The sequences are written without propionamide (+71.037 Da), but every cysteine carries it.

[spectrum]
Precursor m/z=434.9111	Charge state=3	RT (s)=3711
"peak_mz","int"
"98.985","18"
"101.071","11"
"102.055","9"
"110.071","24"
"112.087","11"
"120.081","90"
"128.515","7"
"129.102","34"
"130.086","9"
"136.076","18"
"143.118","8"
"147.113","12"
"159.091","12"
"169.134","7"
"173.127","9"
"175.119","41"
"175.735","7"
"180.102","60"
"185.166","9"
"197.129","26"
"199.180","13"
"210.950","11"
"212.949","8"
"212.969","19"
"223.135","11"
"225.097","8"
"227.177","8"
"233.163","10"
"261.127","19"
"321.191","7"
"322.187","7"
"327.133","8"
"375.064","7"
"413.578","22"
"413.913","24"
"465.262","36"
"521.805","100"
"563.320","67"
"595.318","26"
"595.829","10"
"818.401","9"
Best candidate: LM(+15.99)LLELENRR (confidence 98%)
Modified residues: oxidation on M2; Molecular formula: C55H99N17O17S; Calculated mass: 1301.7126 Da; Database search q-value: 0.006; Observed mass: 1301.711 Da; Order not shown by the fragments: L4-E7, N8-R9
What each peak is:
| m/z | ion |
|---|---|
| 102.055 | immonium E |
| 112.087 | immonium R-NH3 |
| 175.119 | y1 |
| 197.129 | b2-CH4SO |
| 223.135 | y3^2+ |
| 261.127 | b2 |
| 413.578 | p-CH4SO^3+ |
| 413.913 | p-CH4SO^3+ M+1 |
| 465.262 | y7^2+ |
| 521.805 | y8^2+ |
| 563.320 | y9-CH4SO^2+ |
| 595.318 | y9^2+ |

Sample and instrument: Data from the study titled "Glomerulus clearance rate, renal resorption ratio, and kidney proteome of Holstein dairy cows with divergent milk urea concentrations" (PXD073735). Taxon: Bos taurus. The digestion used trypsin. The mass spectrometer was Q Exactive HF.